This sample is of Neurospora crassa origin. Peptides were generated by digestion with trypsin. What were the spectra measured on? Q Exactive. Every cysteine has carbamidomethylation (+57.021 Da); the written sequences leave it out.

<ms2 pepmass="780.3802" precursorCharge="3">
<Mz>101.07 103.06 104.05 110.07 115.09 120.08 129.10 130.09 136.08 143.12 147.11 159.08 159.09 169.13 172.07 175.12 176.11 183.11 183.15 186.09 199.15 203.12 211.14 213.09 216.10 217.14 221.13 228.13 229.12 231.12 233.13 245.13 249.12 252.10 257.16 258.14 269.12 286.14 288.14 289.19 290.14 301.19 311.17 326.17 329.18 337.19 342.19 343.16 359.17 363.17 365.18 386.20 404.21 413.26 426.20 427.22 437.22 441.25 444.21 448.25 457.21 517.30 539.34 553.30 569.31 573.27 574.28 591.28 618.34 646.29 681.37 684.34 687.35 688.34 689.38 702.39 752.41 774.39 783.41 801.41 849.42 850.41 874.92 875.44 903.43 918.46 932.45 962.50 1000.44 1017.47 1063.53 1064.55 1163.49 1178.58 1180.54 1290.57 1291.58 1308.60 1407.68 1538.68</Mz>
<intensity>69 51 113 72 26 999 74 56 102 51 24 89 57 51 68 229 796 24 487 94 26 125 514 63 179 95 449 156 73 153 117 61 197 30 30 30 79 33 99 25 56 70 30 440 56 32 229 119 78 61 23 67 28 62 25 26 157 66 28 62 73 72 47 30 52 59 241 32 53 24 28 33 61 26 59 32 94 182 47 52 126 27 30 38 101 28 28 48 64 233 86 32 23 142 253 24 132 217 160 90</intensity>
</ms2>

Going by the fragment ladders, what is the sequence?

For precursor m/z 780.3802 and charge 3+: neutral mass 2338.119 Da.

The y series goes from the C-terminus, and its starting value is water plus a proton (19.018):
y1 175.12: +156.10 = R
y2 290.14: +115.02 = D
y3 437.22: +147.08 = F
y4 574.28: +137.06 = H
y5 687.35: +113.07 = L/I
y6 774.39: +87.04 = S
y7 903.43: +129.04 = E
y8 1017.47: +114.04 = N
y9 1180.54: +163.07 = Y
y10 1308.60: +128.06 = Q
y11 1407.68: +99.08 = V
From: last y ion; to: whole peptide (MH+); difference: 931.45 = an unresolved gap

b ladder, starting at 1.007 for a proton, read from the N-terminus:
b2 249.12: +248.11 = maybe F + T; order not shown
b? 363.17: +114.05 = a gap consistent with N, or G + G
b? 591.28: +228.11 = maybe D + L/I, or E + V, or M + P; order not shown
b? 801.41: +210.13 = maybe L/I + P; order not shown
b? 932.45: +131.04 = M

Combined: (248.11 Da)(114.05 Da)(228.11 Da)(210.13 Da)MVQYNESLHFDR. These steps give only the mass of each gap. L = Leu or Ile.

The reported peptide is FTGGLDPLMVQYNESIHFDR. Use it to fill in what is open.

FT weighs 248.116, for the gap of 248.11.
GG weighs 114.043, for the gap of 114.05.
LD weighs 228.111, for the gap of 228.11.
PL weighs 210.137, for the gap of 210.13.
Calculated mass 2338.105 Da; observed 2338.119 Da.

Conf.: 99%
Assigned peaks:
175.12,y1+
290.14,y2+
437.22,y3+
574.28,y4+
687.35,y5+
774.39,y6+
903.43,y7+
1017.47,y8+
1180.54,y9+
1308.60,y10+
1407.68,y11+
874.92,y14++
249.12,b2+
363.17,b4+
591.28,b6+
801.41,b8+
932.45,b9+
1000.44,y8-NH3+
1291.58,y10-NH3+
646.29,y10-NH3++
231.12,b2-H2O+
288.14,b3-H2O+
573.27,b6-H2O+
783.41,b8-H2O+
221.13,a2+
159.08,int. TG
183.15,int. PL-CO
211.14,int. PL
213.09,int. DP
216.10,int. TGG
217.14,int. LM-CO
228.13,int. VQ
229.12,int. LD
245.13,int. LM
286.14,int. GLD
326.17,int. LDP
329.18,int. TGGL
342.19,int. PLM
343.16,int. GGLD
359.17,int. MVQ
441.25,int. PLMV
444.21,int. NESI
457.21,int. DPLM
569.31,int. PLMVQ
101.07,Imm-Q
104.05,Imm-M
110.07,Imm-H
120.08,Imm-F
136.08,Imm-Y